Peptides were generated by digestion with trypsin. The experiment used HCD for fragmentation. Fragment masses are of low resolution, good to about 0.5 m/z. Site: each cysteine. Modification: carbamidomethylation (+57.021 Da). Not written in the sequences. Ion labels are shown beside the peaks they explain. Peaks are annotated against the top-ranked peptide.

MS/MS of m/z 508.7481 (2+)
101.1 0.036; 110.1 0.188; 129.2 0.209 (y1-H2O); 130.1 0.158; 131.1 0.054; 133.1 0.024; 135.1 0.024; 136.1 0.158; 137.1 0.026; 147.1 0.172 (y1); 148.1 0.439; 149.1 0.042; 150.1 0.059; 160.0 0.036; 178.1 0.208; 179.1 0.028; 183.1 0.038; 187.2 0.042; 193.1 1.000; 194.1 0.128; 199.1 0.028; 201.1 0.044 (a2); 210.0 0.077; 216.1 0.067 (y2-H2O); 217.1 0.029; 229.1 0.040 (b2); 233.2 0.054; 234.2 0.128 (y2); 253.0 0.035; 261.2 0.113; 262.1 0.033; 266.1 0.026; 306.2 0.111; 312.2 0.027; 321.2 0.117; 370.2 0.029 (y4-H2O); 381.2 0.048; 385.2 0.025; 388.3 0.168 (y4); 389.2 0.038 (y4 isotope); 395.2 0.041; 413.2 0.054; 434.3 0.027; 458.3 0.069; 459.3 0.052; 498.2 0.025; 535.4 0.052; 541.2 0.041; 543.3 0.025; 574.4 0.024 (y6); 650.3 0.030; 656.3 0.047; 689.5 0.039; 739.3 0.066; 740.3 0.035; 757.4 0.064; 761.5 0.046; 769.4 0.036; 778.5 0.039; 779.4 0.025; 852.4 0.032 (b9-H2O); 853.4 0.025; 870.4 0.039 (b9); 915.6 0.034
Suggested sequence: LDVDDAPGSK
Confidence: confident, 99%
Mods: none
Share of listed intensity explained: 19%
Bonds covered: 5 of 9
Neutral mass: 1015.482 Da
Specificity: one end was not made by the enzyme
Residues the ladder does not order: L1-D2, V3-D4, D5-A6, P7-G8